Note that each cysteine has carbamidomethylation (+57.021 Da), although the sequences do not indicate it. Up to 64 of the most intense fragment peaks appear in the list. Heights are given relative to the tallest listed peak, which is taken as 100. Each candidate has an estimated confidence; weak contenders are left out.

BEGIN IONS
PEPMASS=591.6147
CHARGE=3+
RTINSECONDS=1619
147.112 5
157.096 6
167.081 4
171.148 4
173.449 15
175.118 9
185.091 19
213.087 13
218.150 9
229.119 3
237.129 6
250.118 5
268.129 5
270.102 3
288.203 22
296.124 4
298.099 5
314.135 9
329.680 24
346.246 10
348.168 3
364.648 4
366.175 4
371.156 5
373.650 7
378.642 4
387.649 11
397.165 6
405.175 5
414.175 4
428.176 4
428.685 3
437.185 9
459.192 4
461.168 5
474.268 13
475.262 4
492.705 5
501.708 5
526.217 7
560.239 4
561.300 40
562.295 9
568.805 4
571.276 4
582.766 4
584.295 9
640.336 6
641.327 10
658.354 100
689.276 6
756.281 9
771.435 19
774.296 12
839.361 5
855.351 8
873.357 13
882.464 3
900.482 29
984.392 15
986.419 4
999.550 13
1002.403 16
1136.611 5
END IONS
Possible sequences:
- [Delta:H(2)C(2)]-EGTYCHVELPSGELR [probable, 85%]
Monoisotopic mass: 1771.8199 Da | Taxon: Fusobacterium nucleatum | Measured neutral mass: 1771.822 Da | Stretches of unproven order: E1-G2, Y4-C5, G12-E13
Assigned peaks:
y1 +R	175.118
y2 +L	288.203
y4 +GE	474.268
y5 +S	561.300
y6 +P	658.354
y6^2+	329.680
y7 +L	771.435
y8 +E	900.482
y9 +V	999.550
y10 +H	1136.611
y10^2+	568.805
b2 +[Delta:H(2)C(2)]-EG	213.087
b3 +T	314.135
b6 +YCH	774.296
b6^2+	387.649
b7 +V	873.357
b7^2+	437.185
b8 +E	1002.403
b8^2+	501.708
y6-H2O	640.336
y6-NH3	641.327
y8-H2O	882.464
b3-H2O	296.124
b4-H2O	459.192
b6-H2O	756.281
b6-H2O^2+	378.642
b7-H2O	855.351
b7-H2O^2+	428.176
b8-H2O	984.392
b8-H2O^2+	492.705
a2	185.091
internal VE	229.119
internal CH-CO	270.102
internal CH	298.099
internal HVE-H2O	348.168
internal HVE	366.175
internal PSGE	371.156
internal CHV	397.165

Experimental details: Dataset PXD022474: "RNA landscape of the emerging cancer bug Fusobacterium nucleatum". The biological source of the sample is Fusobacterium nucleatum subsp. nucleatum ATCC 23726. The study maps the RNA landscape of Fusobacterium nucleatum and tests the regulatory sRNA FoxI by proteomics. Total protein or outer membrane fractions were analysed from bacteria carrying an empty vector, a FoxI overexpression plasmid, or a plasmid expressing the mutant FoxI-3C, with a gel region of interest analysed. Recorded for this sample: strain: ATCC 23726. The protease used was trypsin. Peptides were fragmented with HCD and the spectra were recorded on Orbitrap Fusion.